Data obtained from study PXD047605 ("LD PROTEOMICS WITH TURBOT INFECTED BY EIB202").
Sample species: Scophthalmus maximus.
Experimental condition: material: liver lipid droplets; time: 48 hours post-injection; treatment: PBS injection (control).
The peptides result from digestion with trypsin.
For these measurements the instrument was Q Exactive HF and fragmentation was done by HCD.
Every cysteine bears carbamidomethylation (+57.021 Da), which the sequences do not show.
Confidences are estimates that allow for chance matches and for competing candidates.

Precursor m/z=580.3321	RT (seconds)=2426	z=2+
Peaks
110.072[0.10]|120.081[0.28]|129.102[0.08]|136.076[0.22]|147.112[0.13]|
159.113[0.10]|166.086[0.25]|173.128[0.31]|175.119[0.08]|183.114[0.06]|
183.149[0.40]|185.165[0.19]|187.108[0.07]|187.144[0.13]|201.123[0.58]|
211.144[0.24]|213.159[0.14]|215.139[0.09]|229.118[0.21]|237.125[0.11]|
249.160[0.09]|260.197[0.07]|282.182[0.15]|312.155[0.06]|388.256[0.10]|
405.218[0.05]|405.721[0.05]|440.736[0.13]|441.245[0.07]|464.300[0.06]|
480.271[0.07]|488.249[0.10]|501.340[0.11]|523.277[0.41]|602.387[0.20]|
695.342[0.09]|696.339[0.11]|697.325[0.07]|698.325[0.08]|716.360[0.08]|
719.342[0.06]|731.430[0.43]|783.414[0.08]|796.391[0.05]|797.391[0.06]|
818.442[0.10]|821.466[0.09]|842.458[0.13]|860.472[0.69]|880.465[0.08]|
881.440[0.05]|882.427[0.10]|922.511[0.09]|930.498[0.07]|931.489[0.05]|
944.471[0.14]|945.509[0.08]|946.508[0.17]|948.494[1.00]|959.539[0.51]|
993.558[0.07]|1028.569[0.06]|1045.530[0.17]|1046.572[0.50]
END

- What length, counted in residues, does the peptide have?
  The peptide is 10 residues long.

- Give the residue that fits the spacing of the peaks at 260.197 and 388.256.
  The spacing of 128.059 matches glutamine (Q), whose residue mass is 128.059.

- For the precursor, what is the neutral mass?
  By the relation M = (m/z − 1.00728) × 2, M is 1158.650 Da.

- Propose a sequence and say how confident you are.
  LSVEETLQLK
Reliability: 99%

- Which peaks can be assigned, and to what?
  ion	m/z
y1-H2O	129.10
y1	147.11
a2	173.13
b2-H2O	183.11
b2	201.12
y2	260.20
b3-H2O	282.18
y3	388.26
y8²⁺	480.27
y4	501.34
y5	602.39
y6	731.43
y7-H2O	842.46
y7	860.47
y8	959.54
y9-H2O	1028.57
y9	1046.57